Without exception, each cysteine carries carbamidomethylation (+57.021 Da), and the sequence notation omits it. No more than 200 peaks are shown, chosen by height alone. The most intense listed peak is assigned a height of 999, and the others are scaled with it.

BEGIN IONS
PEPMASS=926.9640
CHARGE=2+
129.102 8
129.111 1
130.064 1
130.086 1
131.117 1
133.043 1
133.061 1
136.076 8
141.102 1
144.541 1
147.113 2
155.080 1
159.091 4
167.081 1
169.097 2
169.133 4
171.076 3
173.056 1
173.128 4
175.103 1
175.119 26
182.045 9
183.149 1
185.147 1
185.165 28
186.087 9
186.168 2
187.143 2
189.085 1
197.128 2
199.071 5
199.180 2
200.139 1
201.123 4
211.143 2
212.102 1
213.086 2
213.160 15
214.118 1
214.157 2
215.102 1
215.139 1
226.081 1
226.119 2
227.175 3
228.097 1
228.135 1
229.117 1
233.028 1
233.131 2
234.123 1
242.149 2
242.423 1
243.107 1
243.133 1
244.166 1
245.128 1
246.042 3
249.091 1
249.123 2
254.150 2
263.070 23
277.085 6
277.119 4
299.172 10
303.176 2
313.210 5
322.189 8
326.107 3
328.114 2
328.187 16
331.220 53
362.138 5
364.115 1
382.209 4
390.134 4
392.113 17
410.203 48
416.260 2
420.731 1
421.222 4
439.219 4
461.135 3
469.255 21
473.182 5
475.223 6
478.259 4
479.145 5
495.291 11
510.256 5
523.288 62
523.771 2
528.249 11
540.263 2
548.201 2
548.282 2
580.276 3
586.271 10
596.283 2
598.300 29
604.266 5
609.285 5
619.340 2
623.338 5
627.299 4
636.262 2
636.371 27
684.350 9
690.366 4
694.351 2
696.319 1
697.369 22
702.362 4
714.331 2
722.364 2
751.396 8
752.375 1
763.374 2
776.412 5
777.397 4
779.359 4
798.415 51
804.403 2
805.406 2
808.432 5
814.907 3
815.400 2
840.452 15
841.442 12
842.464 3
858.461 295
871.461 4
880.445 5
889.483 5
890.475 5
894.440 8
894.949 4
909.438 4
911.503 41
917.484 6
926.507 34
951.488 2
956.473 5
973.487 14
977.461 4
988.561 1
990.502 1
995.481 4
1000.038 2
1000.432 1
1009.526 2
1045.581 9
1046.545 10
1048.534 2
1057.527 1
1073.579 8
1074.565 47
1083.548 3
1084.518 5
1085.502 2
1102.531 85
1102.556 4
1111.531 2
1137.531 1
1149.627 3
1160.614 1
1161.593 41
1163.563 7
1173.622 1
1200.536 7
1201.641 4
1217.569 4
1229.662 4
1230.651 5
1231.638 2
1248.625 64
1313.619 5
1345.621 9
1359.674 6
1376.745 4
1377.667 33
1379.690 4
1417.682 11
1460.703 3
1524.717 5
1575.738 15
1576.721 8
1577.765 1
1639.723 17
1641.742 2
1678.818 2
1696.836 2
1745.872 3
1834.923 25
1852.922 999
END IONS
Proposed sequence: (pyro)-QLGQLLDEDPALMDRR [0.99]
Elemental formula: C78H129N23O27S
Monoisotopic mass: 1851.9149 Da
Precursor error: -0.8 ppm
Observed mass: 1851.913 Da
Order not fixed by the main ion series: Q1-L2, G3-Q4, P10-A11, L12-D14
Ion assignments:
- y1, 175.119
- y2, 331.220
- y5, 690.366
- y7, 858.461
- y8, 973.487
- y9, 1102.531
- y10^2, 609.285
- y12^2, 722.364
- y14^2, 814.907
- b4, 410.203
- b5, 523.288
- b6, 636.371
- b7, 751.396
- b8, 880.445
- b11, 1163.563
- b15, 1678.818
- y2-H2O, 313.210
- y7-H2O, 840.452
- y7-NH3, 841.442
- y9-H2O, 1084.518
- y9-NH3, 1085.502
- y10-NH3, 1200.536
- y11-NH3, 1313.619
- y13-H2O^2, 777.397
- b6-NH3, 619.340
- b9-H2O, 977.461
- a2, 197.128
- a3, 254.150
- a4, 382.209
- a5, 495.291
- parent, 1852.922
- internal-LGQ, 299.172
- internal-PALMD, 528.249
- internal-PALMDR, 684.350

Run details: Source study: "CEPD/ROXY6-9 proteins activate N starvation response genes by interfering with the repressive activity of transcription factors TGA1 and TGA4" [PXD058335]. The biological material was derived from Arabidopsis thaliana. Sample details: strain: Col-0; material: root; treatment: biotin 150 µM, 1 h; extract: streptavidin pull-down of biotinylated proteins. Digest: trypsin. Which instrument? Q Exactive HF. Fragments with a clear isotope pattern were recalculated as singly charged ions.